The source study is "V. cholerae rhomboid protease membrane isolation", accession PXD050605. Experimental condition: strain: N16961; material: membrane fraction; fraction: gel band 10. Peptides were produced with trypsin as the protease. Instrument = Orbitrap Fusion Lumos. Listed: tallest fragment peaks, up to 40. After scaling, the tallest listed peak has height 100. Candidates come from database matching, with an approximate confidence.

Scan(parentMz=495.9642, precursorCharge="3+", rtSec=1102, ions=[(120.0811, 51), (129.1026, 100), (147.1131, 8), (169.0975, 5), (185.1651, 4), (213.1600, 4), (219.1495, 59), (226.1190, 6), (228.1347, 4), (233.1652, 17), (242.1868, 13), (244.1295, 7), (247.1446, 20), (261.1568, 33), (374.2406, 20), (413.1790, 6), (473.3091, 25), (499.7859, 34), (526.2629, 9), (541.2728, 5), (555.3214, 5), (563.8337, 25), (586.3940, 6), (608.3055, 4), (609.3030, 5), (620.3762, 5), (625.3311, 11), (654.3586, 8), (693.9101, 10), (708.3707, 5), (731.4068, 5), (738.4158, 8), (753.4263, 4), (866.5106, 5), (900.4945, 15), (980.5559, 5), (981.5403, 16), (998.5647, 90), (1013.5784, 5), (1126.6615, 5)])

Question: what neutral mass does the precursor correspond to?
Take the m/z, subtract 1.00728, multiply what remains by 3, and you get 1484.871 Da.

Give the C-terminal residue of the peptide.
Lysine (K)

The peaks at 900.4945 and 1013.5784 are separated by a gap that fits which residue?
For a gap of 113.0839, the match is leucine or isoleucine (L/I), with residue mass 113.0841.

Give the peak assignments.
- y1 +K, 147.1131
- y2 +N, 261.1568
- y3 +I, 374.2406
- y4 +V, 473.3091
- y5 +I, 586.3940
- y10, 998.5647
- y10++, 499.7859
- y11 +K, 1126.6615
- y11++, 563.8337
- y12++ +I, 620.3762
- y13++ +F, 693.9101
- b2 +VF, 247.1446
- b9, 900.4945
- b10 +I, 1013.5784
- y1-H2O, 129.1026
- y2-NH3, 244.1295
- y10-H2O, 980.5559
- y10-NH3, 981.5403
- y11-NH3++, 555.3214
- a2, 219.1495
- IV-CO internal, 185.1651
- IV internal, 213.1600
- NI internal, 228.1347
- IK internal, 242.1868
- PGSGN internal, 413.1790
- PGSGNI internal, 526.2629
- imm(F), 120.0811

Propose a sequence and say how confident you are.
VFIKPGSGNIVINK
Reliability: high
Next best: none

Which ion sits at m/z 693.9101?
The m/z 693.9101 peak is y13++, meaning the last 13 residues (FIKPGSGNIVINK), charge 2+.

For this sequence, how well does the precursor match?
Against the calculated m/z of 495.9644, the error is -0.5 ppm.

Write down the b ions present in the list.
b2, b9 and b10.